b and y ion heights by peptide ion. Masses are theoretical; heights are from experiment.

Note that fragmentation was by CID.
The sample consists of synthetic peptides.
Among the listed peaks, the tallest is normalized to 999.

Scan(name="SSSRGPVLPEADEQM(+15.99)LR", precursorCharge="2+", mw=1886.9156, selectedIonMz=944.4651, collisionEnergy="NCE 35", peaks={1713.811: (50, "b16"), 1470.726: (100, "y13"), 1453.692: (40, "b14"), 1413.704: (30, "y12"), 1325.633: (180, "b13"), 1217.583: (40, "y10"), 1196.591: (999, "b12"), 1104.499: (190, "y9"), 1081.564: (50, "b11"), 1010.527: (230, "b10"), 900.949: (30, "y16 2+"), 881.484: (20, "b9"), 878.404: (120, "y7"), 857.433: (40, "y15 2+"), 813.917: (100, "y14 2+"), 807.367: (20, "y6"), 784.431: (210, "b8"), 692.340: (410, "y5"), 671.347: (40, "b7"), 563.297: (70, "y4"), 475.226: (20, "b5"), 418.204: (90, "b4")})

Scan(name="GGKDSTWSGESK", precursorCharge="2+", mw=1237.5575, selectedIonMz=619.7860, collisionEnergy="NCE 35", peaks={1092.459: (260, "b11"), 1005.427: (689, "b10"), 996.427: (999, "y9"), 881.400: (789, "y8"), 819.363: (220, "b8"), 794.368: (320, "y7"), 732.331: (420, "b7"), 693.320: (549, "y6"), 591.275: (160, "y11 2+"), 562.765: (599, "y10 2+"), 546.252: (400, "b6"), 507.241: (599, "y5"), 503.217: (20, "b10 2+"), 498.717: (50, "y9 2+"), 445.204: (40, "b5"), 441.204: (100, "y8 2+"), 438.696: (50, "b9 2+"), 420.209: (290, "y4"), 410.185: (90, "b8 2+"), 363.187: (50, "y3"), 358.172: (270, "b4"), 273.630: (70, "b6 2+"), 243.145: (160, "b3"), 234.145: (170, "y2")})

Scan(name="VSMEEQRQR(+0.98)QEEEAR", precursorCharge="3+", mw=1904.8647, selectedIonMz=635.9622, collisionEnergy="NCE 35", peaks={1145.537: (40, "b9"), 1046.486: (30, "y8"), 988.452: (60, "b8"), 918.428: (60, "y7"), 903.905: (529, "y14 2+"), 866.384: (50, "b14 2+"), 860.393: (999, "b7"), 830.865: (50, "b13 2+"), 794.869: (430, "y12 2+"), 766.344: (50, "b12 2+"), 761.342: (310, "y6"), 730.348: (380, "y11 2+"), 704.292: (80, "b6"), 701.823: (90, "b11 2+"), 665.827: (280, "y10 2+"), 601.797: (290, "y9 2+"), 576.233: (100, "b5"), 573.272: (440, "b9 2+"), 523.747: (110, "y8 2+"), 504.241: (140, "y4"), 494.729: (80, "b8 2+"), 459.717: (50, "y7 2+"), 447.191: (90, "b4"), 430.700: (20, "b7 2+"), 381.175: (70, "y6 2+"), 375.199: (90, "y3"), 318.148: (10, "b3"), 246.156: (80, "y2"), 187.108: (30, "b2")})

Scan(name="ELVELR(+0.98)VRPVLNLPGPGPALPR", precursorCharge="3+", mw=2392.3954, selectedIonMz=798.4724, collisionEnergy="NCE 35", peaks={1532.916: (70, "b13"), 1397.826: (30, "y14"), 1305.789: (50, "b11"), 1192.705: (20, "b10"), 1132.684: (10, "y21 2+"), 1088.621: (260, "y11"), 1076.142: (70, "y20 2+"), 1061.623: (150, "b20 2+"), 1026.607: (120, "y19 2+"), 1005.081: (30, "b19 2+"), 996.584: (130, "b8"), 974.578: (20, "y10"), 969.562: (20, "b18 2+"), 962.086: (90, "y18 2+"), 921.036: (50, "b17 2+"), 905.544: (70, "y17 2+"), 892.525: (20, "b16 2+"), 861.494: (509, "y9"), 843.999: (80, "b15 2+"), 840.483: (20, "b7"), 827.002: (80, "y16 2+"), 777.467: (999, "y15 2+"), 766.962: (939, "b13 2+"), 764.441: (140, "y8"), 741.414: (90, "b6"), 710.420: (150, "b12 2+"), 707.420: (130, "y7"), 699.417: (170, "y14 2+"), 653.398: (50, "b11 2+"), 650.890: (30, "y13 2+"), 610.367: (30, "y6"), 601.356: (30, "y12 2+"), 596.856: (40, "b10 2+"), 584.329: (40, "b5"), 553.346: (40, "y5"), 547.322: (10, "b9 2+"), 544.814: (10, "y11 2+"), 498.795: (30, "b8 2+"), 487.793: (50, "y10 2+"), 471.245: (20, "b4"), 456.293: (20, "y4"), 431.251: (280, "y9 2+"), 420.745: (20, "b7 2+"), 385.256: (10, "y3"), 382.724: (20, "y8 2+"), 371.211: (20, "b6 2+"), 354.214: (40, "y7 2+"), 342.202: (30, "b3"), 277.176: (10, "y5 2+")})